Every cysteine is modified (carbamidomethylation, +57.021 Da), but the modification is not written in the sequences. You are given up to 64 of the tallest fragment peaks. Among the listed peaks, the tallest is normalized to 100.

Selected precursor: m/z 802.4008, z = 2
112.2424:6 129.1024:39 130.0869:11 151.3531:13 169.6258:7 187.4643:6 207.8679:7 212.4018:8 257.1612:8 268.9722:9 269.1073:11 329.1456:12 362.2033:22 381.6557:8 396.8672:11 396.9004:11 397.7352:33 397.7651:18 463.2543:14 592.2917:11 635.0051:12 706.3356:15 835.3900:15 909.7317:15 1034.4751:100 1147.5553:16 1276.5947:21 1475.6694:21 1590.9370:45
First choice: KAQELAQENETSQK, near certain, 99%
Mods: none | Molecular formula: C65H110N20O27 | Monoisotopic mass: 1602.7849 Da | Share of listed intensity explained: 51% | Residues whose order the peaks leave open: K1-Q3, A6-E8, S12-K14
Ions assigned:
- 362.2033: y3 +SQK
- 463.2543: y4 +T
- 592.2917: y5 +E
- 706.3356: y6 +N
- 1034.4751: y9 +AQE
- 1147.5553: y10 +L
- 1276.5947: y11 +E
- 129.1024: y1-H2O
- 130.0869: y1-NH3
- 257.1612: y2-H2O
- 329.1456: int AQE

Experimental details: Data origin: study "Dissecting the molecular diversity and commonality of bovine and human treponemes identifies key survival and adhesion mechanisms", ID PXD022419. Conditions of this sample: organism: Treponema phagedenis; material: cell pellet. Protein cleavage by trypsin. MS used: Q Exactive.